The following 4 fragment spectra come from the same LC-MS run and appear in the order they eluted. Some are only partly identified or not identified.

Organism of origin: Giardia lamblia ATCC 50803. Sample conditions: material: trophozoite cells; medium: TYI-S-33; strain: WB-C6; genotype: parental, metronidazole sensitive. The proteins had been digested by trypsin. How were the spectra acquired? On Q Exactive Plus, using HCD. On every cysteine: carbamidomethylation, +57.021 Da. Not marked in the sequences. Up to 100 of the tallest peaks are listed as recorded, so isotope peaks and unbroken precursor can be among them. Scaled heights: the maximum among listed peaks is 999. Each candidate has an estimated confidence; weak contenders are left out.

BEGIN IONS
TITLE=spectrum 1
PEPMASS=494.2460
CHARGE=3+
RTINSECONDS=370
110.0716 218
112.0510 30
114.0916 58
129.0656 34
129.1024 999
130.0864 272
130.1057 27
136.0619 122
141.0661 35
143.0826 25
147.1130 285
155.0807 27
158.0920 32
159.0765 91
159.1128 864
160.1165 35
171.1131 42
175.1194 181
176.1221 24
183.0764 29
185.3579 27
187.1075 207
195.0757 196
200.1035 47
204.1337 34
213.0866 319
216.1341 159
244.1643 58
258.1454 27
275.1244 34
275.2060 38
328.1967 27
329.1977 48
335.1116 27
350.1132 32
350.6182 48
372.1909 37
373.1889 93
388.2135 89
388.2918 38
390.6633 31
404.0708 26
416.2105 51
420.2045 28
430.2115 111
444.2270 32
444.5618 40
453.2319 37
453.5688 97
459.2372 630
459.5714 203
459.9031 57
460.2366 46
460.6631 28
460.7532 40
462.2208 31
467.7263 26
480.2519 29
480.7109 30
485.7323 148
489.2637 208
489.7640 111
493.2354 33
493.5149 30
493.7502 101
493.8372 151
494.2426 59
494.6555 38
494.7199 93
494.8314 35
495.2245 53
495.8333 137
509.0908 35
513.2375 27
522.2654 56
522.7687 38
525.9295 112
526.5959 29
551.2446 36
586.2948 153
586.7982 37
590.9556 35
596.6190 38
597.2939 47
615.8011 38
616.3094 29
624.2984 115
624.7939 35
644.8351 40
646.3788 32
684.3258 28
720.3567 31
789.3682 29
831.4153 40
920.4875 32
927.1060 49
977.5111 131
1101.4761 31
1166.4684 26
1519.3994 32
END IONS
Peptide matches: unassigned

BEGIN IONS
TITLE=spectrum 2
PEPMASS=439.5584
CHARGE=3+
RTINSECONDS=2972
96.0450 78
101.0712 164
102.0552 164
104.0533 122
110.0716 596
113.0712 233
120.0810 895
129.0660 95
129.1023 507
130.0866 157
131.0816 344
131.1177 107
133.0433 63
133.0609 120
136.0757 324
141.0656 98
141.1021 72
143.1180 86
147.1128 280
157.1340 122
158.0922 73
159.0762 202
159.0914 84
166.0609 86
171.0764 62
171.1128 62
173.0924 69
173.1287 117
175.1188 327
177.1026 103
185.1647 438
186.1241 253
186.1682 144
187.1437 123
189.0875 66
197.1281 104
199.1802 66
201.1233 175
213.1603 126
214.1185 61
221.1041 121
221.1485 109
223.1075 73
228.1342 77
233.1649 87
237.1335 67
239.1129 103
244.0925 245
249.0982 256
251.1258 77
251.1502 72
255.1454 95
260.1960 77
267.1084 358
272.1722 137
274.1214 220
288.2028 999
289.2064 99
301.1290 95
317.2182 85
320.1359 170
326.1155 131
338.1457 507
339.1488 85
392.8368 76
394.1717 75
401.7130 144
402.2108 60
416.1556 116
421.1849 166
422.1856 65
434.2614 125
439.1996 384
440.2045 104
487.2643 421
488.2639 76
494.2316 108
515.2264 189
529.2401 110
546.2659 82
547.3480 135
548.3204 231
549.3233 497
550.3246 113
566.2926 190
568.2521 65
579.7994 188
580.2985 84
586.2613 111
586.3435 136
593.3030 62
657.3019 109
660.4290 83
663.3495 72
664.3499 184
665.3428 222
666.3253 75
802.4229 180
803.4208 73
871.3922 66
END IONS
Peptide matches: {"GTDQIHVYDLR": 0.90}
Formula: C57H89N17O19
Calculated monoisotopic mass: 1315.6521 Da
Explained intensity: 26%
Bonds covered: 5 of 10
Organism: Giardia intestinalis
Annotated peaks: 101.0712 Imm-Q, 110.0716 Imm-H, 131.0816 a2, 136.0757 Imm-Y, 141.0656 b2-H2O, 158.0922 y1-NH3, 159.0762 b2, 175.1188 y1, 288.2028 y2, 289.2064 y2 iso1, 401.7130 y6++, 402.2108 y6++ iso1, 494.2316 internal DQIH, 515.2264 internal HVYD, 566.2926 y4, 579.7994 y9++, 580.2985 y9++ iso1, 802.4229 y6, 803.4208 y6 iso1

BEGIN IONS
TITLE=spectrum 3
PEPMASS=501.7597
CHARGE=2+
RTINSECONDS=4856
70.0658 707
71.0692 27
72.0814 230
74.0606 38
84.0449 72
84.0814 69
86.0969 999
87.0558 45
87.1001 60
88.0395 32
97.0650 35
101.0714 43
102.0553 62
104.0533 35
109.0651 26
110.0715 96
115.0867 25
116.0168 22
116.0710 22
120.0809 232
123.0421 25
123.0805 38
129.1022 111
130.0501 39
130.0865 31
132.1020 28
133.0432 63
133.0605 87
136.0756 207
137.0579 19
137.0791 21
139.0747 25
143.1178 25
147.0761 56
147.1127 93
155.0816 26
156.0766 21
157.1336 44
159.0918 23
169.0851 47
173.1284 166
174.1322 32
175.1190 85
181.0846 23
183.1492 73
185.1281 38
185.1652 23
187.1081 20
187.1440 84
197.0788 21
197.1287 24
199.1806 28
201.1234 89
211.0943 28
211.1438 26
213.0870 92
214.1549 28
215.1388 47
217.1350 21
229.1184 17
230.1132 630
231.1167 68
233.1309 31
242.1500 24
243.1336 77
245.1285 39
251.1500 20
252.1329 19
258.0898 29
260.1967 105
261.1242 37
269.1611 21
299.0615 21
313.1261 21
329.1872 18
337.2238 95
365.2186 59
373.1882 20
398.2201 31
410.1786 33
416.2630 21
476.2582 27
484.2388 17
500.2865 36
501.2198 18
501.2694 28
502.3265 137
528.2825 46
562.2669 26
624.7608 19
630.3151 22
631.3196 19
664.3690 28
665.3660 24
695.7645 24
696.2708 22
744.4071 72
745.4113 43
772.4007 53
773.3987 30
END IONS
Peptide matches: no reliable match

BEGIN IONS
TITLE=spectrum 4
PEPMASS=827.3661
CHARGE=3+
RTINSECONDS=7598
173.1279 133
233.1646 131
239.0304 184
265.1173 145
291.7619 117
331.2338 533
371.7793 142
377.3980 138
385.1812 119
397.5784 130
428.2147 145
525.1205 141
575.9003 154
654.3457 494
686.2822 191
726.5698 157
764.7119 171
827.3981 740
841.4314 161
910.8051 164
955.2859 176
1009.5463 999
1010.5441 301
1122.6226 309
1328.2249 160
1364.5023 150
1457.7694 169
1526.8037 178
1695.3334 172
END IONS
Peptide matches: unidentified